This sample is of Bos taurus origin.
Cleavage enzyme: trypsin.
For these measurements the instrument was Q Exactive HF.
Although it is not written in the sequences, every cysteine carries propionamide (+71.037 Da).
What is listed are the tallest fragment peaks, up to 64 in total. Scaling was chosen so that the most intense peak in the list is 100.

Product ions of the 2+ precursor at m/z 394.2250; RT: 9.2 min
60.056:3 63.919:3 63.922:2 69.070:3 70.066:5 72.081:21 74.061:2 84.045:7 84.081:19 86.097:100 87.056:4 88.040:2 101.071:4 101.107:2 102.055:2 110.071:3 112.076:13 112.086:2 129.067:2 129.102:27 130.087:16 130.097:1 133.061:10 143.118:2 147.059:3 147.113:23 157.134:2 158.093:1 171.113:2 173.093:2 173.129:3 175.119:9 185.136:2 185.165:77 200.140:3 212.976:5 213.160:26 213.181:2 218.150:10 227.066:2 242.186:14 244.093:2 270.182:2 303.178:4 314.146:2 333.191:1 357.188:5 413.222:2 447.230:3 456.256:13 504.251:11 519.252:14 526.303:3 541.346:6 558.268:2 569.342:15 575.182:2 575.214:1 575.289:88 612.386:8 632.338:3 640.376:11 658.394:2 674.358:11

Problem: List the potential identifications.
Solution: {"IVAGNASR": "99%"}

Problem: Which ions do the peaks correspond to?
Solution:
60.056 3 ?
63.919 3 ?
63.922 2 ?
69.070 3 ?
70.066 5 ?
72.081 21 Imm-V
74.061 2 ?
84.045 7 ?
84.081 19 ?
86.097 100 Imm-L/I
87.056 4 Imm-N
88.040 2 ?
101.071 4 internal AG-CO
101.107 2 ?
102.055 2 ?
110.071 3 ?
112.076 13 ?
112.086 2 Imm-R-NH3
129.067 2 internal AG
129.102 27 ?
130.087 16 ?
130.097 1 ?
133.061 10 ?
143.118 2 internal VA-CO
147.059 3 ?
147.113 23 ?
157.134 2 ?
158.093 1 y1-NH3
171.113 2 internal VA
173.093 2 ?
173.129 3 ?
175.119 9 y1
185.136 2 ?
185.165 77 a2
200.140 3 ?
212.976 5 ?
213.160 26 b2
213.181 2 ?
218.150 10 ?
227.066 2 ?
242.186 14 ?
244.093 2 ?
270.182 2 ?
303.178 4 ?
314.146 2 internal AGNA
333.191 1 y3
357.188 5 ?
413.222 2 ?
447.230 3 y4
456.256 13 ?
504.251 11 y5
519.252 14 ?
526.303 3 b6
541.346 6 ?
558.268 2 y6-NH3
569.342 15 ?
575.182 2 ?
575.214 1 ?
575.289 88 y6
612.386 8 ?
632.338 3 ?
640.376 11 ?
658.394 2 ?
674.358 11 y7
Likely co-fragmented peptide: RAEVLAK/2 at m/z 393.75, with y1 147.11, y2 218.15, b3 357.19, b4 456.26, b5 569.34, b6 640.38